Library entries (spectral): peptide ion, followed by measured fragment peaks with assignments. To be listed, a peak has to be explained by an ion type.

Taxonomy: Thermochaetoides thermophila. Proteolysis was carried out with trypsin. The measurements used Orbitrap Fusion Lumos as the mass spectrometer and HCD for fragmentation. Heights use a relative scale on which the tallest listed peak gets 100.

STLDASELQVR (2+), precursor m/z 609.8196
* 187.071,2 (int. DA)
* 187.144,5 (int. TL-CO)
* 189.087,22 (b2)
* 197.128,1 (int. TL-H2O)
* 201.123,4 (int. LD-CO)
* 215.139,2 (int. TL)
* 217.082,1 (int. SE)
* 229.118,11 (int. LD)
* 274.103,1 (int. DAS)
* 274.187,5 (y2)
* 284.160,17 (b3-H2O)
* 300.155,3 (int. LDA)
* 302.171,1 (b3)
* 312.155,1 (int. TLD-H2O)
* 330.166,4 (int. TLD)
* 371.193,1 (int. ELQ)
* 385.219,2 (y3-NH3)
* 399.187,4 (b4-H2O)
* 402.246,8 (y3)
* 417.198,7 (b4)
* 460.241,1 (a5)
* 470.224,3 (b5-H2O)
* 488.235,2 (b5)
* 515.330,19 (y4)
* 515.780,1 (y9++)
* 600.816,2 (precursor-H2O++)
* 626.360,1 (y5-H2O)
* 644.372,20 (y5)
* 713.394,2 (y6-H2O)
* 731.404,60 (y6)
* 784.428,3 (y7-H2O)
* 785.418,1 (y7-NH3)
* 802.441,62 (y7)
* 899.457,6 (y8-H2O)
* 900.445,2 (y8-NH3)
* 917.467,100 (y8)
* 1012.540,3 (y9-H2O)
* 1030.551,42 (y9)
Posterior probability: 0.99

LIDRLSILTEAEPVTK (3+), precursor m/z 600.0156
* 197.128,11 (int. PV)
* 199.180,27 (a2)
* 201.123,8 (int. LS)
* 203.102,10 (int. TE-CO)
* 213.087,10 (int. TE-H2O)
* 215.138,13 (int. LT)
* 227.175,9 (b2)
* 231.097,12 (int. TE)
* 248.160,24 (y2)
* 298.175,11 (int. PVT)
* 444.281,64 (y4)
* 555.313,7 (y5-H2O)
* 573.324,11 (y5)
* 594.011,20 (precursor-H2O+++)
* 644.360,50 (y6)
* 680.409,13 (b6-H2O)
* 698.419,41 (b6)
* 773.403,37 (y7)
* 777.426,7 (y14-H2O++)
* 783.508,29 (a7)
* 786.431,13 (y14++)
* 793.490,7 (b7-H2O)
* 811.503,100 (b7)
* 874.451,64 (y8)
* 896.592,11 (a8)
* 924.585,35 (b8)
* 987.536,11 (y9)
* 1007.621,9 (b9-H2O)
Posterior probability: 0.99

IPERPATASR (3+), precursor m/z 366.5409
* 328.845,16 (y9+++)
* 333.189,7 (y3)
* 379.717,21 (y7++)
* 383.204,11 (int. PER)
* 444.238,29 (y8++)
* 492.764,100 (y9++)
* 602.325,28 (y6)
Posterior probability: 0.99